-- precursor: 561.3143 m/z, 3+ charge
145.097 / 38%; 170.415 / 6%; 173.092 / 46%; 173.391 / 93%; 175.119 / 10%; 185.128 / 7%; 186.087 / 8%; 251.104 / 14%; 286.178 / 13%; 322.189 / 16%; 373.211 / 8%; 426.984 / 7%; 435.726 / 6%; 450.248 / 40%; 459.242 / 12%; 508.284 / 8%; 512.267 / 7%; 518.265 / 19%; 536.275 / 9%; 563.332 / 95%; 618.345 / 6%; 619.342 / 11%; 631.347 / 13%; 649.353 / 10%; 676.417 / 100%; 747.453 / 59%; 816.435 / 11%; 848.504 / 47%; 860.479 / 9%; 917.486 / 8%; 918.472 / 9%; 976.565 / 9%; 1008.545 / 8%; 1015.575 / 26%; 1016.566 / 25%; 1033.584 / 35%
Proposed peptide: TALSYIGQTAILQFR, probability 0.99
Modified residues: none | Share of listed intensity explained: 79% | Backbone bonds with an ion: 13 of 14 | Neutral mass: 1680.921 Da | Order taken from the database: T1-A2
Assignments: a2 = 145.097 | b2 = 173.092 | y1 = 175.119 | internal AL = 185.128 | internal GQ = 186.087 | internal SY = 251.104 | b3 = 286.178 | y2 = 322.189 | b4 = 373.211 | y3 = 450.248 | y9-H2O²⁺ = 508.284 | b5-H2O = 518.265 | b5 = 536.275 | y4 = 563.332 | b6-H2O = 631.347 | b6 = 649.353 | y5 = 676.417 | y6 = 747.453 | b8-H2O = 816.435 | y7 = 848.504 | b9-H2O = 917.486 | y8 = 976.565 | y9-H2O = 1015.575 | y9-NH3 = 1016.566 | y9 = 1033.584

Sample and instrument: Sample organism: Ferrimicrobium acidiphilum DSM 19497. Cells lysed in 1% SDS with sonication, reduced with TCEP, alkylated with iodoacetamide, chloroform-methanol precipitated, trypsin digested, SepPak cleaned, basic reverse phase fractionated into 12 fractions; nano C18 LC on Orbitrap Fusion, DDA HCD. Conditions of this sample: run type: fraction series; strain: DSM 19497; material: cells; fraction: basic reverse phase fraction 04. The peptides come from proteins digested with trypsin. Spectra were recorded on Orbitrap Fusion using HCD fragmentation.